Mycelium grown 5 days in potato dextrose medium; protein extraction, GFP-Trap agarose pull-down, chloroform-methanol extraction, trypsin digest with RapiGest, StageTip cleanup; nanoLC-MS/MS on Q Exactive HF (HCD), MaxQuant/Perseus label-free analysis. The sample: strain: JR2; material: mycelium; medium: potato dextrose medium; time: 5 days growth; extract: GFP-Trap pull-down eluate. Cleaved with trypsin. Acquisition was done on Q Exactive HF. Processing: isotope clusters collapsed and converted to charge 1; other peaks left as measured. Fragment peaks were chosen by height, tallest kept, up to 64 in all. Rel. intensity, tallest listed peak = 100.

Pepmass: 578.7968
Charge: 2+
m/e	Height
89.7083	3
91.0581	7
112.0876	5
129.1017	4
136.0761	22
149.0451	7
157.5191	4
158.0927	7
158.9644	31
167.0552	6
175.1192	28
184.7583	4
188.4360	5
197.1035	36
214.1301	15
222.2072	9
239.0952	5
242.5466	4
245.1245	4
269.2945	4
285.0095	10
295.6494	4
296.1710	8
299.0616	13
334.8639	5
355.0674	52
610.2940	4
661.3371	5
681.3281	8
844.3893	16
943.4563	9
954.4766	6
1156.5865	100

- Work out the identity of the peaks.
  y1 +R: 175.1192
y5: 610.2940
y6 +A: 681.3281
y7 +Y: 844.3893
y8 +V: 943.4563
b2 +GR: 214.1301
b6: 661.3371
y1-NH3: 158.0927
y2-NH3: 245.1245
b2-NH3: 197.1035
b3-NH3: 296.1710
p: 1156.5865
imm. R-NH3: 112.0876
imm. Y: 136.0761

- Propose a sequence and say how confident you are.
  1. GRVYANYASR	secure

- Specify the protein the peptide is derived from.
  RFX-type winged-helix domain-containing protein (BJF96_g1402, A0A2J8E2X3), residues 212 to 221.

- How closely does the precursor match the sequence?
  The expected m/z is 578.7965, making the error +0.5 ppm.